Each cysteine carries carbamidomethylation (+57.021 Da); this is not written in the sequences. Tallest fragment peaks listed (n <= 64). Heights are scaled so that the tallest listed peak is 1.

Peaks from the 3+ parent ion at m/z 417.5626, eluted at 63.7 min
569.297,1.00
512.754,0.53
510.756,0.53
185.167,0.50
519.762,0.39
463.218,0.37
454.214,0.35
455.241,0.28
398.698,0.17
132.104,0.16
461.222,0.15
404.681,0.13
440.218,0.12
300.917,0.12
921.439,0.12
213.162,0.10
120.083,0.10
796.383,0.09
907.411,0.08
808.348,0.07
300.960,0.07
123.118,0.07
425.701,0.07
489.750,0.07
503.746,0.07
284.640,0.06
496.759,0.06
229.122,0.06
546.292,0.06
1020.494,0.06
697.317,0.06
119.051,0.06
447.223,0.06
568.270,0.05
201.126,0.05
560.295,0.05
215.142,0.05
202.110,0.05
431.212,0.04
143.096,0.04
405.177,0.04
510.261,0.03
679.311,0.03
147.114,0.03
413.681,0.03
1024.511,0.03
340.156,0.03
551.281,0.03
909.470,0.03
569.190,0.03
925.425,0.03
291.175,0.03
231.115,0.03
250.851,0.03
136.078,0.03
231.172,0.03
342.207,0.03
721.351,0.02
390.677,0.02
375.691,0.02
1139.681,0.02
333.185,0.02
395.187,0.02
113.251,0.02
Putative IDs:
  LVEIVEEAVVI with a calcium ion in place of two protons (+37.947 Da) (unlocalised) (0.75)
Annotated peaks: y1 at 132.104, a2 at 185.167, b2 at 213.162, y2 at 231.172, b3 at 342.207, y5 at 568.270, y6-H2O at 679.311, y6 at 697.317, y7 at 796.383, y8 at 909.470, b8 at 921.439, b9 at 1020.494

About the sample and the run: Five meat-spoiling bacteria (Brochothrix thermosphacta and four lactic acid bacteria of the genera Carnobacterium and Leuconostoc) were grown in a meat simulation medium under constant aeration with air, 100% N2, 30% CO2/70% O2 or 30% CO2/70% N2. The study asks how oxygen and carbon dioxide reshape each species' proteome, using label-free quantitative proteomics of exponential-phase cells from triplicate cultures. Conditions of this sample: material: bacterial cells; medium: meat simulation medium; time: exponential growth phase. The digesting enzyme was trypsin. Spectra were recorded on Q Exactive HF-X using HCD fragmentation.